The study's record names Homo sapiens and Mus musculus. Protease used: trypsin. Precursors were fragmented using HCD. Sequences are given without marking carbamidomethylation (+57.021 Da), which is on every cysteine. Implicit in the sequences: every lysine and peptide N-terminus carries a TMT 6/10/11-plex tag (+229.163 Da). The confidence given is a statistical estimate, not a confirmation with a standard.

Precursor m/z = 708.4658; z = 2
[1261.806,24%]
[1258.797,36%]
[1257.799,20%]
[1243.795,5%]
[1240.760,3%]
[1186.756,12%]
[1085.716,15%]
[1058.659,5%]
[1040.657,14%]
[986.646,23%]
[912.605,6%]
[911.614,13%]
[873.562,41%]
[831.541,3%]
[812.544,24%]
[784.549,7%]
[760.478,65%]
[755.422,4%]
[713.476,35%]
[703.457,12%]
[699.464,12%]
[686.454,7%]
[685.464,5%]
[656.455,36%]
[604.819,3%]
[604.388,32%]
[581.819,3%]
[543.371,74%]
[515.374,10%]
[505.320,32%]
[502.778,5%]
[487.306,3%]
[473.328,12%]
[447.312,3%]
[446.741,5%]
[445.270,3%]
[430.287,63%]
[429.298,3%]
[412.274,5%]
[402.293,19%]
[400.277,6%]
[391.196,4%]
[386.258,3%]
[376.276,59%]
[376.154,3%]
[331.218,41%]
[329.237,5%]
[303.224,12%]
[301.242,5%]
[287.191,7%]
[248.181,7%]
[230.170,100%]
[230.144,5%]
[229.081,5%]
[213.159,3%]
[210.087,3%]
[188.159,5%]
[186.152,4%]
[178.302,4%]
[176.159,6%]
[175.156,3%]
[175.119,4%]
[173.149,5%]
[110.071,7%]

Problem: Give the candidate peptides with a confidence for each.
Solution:
- TVLLGVVEK	99%

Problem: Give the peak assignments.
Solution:
| m/z | ion |
|---|---|
| 213.159 | int VL |
| 230.170 | intact tag |
| 303.224 | a1 |
| 331.218 | b1 |
| 376.276 | y1 |
| 402.293 | a2 |
| 412.274 | b2-H2O |
| 430.287 | b2 |
| 487.306 | y2-H2O |
| 505.320 | y2 |
| 515.374 | a3 |
| 543.371 | b3 |
| 604.388 | y3 |
| 656.455 | b4 |
| 699.464 | prec-H2O++ |
| 703.457 | y4 |
| 713.476 | b5 |
| 760.478 | y5 |
| 784.549 | a6 |
| 812.544 | b6 |
| 873.562 | y6 |
| 911.614 | b7 |
| 986.646 | y7 |
| 1040.657 | b8 |
| 1085.716 | y8 |

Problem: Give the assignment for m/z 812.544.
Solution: The signal at m/z 812.544 is annotated b6: the first 6 residues (TVLLGV), charge 1+.